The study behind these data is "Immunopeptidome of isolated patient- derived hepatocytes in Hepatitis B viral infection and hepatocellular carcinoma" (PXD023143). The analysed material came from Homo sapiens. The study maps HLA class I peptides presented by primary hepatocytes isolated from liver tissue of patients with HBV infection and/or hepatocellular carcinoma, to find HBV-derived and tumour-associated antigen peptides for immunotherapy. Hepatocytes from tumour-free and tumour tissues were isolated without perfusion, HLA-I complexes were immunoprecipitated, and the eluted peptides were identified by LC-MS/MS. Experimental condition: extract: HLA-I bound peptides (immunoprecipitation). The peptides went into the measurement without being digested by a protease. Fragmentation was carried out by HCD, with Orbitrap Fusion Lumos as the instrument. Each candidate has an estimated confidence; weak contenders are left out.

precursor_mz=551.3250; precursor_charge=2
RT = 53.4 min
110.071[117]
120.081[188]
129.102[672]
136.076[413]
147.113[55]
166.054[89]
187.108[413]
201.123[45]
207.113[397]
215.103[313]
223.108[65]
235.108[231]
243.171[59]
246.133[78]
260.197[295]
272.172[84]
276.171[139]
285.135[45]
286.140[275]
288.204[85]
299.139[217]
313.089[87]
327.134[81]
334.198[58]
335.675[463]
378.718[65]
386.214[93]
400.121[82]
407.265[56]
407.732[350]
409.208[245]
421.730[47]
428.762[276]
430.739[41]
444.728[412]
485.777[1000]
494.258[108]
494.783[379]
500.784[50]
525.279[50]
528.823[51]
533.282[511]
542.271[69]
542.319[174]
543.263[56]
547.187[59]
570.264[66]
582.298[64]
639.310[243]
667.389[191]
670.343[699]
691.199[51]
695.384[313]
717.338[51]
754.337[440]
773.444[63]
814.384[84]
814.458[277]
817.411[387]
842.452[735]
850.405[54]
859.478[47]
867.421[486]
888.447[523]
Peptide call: [-17.0265]-QREKGIFKL
Assignment confidence: 0.98
PTMs: cyclisation to pyroglutamate on the N-terminus
Elemental formula: C51H84N14O13
Theoretical neutral mass: 1100.6342 Da
Mass error: +1.1 ppm
Backbone bonds with an ion: 5 of 8
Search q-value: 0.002
Measured neutral mass: 1100.635 Da
Labelled peaks: imm. F 120.081; y2-NH3 243.171; y2 260.197; y3 407.265; b7++ 421.730; b8++ 485.777; b4 525.279; parent-H2O++ 542.319; b5 582.298; a6 667.389; b6 695.384; a7 814.458; b7 842.452